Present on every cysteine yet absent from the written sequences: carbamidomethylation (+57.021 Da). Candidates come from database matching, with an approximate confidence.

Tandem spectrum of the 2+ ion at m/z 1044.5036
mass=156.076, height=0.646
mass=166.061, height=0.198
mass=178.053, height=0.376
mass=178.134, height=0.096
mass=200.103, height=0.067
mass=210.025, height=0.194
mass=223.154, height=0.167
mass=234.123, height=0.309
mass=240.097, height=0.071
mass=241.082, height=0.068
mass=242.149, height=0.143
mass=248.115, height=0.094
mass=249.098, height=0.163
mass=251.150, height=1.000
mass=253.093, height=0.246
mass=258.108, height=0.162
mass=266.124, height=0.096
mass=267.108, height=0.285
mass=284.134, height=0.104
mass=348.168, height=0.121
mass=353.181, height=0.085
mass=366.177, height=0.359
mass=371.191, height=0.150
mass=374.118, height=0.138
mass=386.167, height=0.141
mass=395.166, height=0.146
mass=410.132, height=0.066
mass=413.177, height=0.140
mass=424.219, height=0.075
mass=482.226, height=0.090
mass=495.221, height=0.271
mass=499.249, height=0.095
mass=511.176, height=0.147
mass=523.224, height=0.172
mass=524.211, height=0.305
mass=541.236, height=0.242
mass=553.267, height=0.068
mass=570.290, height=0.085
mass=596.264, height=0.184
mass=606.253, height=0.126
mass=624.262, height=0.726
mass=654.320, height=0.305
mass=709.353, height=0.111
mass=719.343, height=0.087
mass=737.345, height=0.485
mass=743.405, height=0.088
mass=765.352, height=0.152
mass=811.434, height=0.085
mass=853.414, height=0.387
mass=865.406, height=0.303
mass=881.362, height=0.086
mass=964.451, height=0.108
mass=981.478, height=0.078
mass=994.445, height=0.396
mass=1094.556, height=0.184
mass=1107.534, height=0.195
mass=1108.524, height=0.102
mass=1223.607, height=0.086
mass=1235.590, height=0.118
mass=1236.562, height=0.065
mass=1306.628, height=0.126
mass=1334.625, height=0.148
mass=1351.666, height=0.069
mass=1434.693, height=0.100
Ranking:
- LHDEEIQELQAQIQEQH (prob. 99%)
Modifications: none; Precursor mass error: +0.3 ppm; Cleavages seen: 15 of 16; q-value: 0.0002; Protein: Vimentin (Vim, P20152); Taxon: Mus musculus; Termini: one end was not made by the enzyme
Fragment annotation:
251.150,b2
624.262,b5
156.076,y1
737.345,b6
994.445,b8
853.414,y7
366.177,b3
524.211,y4-NH3
654.320,y5
865.406,b7
267.108,y2-NH3
495.221,b4
253.093,int HD
541.236,y4
1107.534,b9
596.264,a5
1094.556,y9
523.224,y4-H2O
223.154,a2
258.108,int QE
765.352,y6-NH3
371.191,int EIQ
1334.625,y11-NH3
511.176,int HDEE
395.166,y3-H2O
242.149,int IQ
386.167,int QEQ
413.177,y3
374.118,int DEE
1306.628,b11
606.253,b5-H2O
348.168,b3-H2O
1235.590,b10
709.353,a6
964.451,y8-NH3
284.134,y2
1434.693,b12
266.124,y2-H2O
499.249,int QELQ
1223.607,y10
353.181,int EIQ-H2O
981.478,y8
240.097,int QE-H2O
1351.666,y11
200.103,int QA

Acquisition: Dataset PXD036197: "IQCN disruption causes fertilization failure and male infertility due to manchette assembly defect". The sample was sourced from Mus musculus. Conditions of this sample: strain: C57BL/6J; material: testis; time: 8 weeks of age; extract: calmodulin immunoprecipitation eluate. The digestion used trypsin. The data come from Q Exactive HF. Charge deconvolution was applied to those fragments whose charge was readable.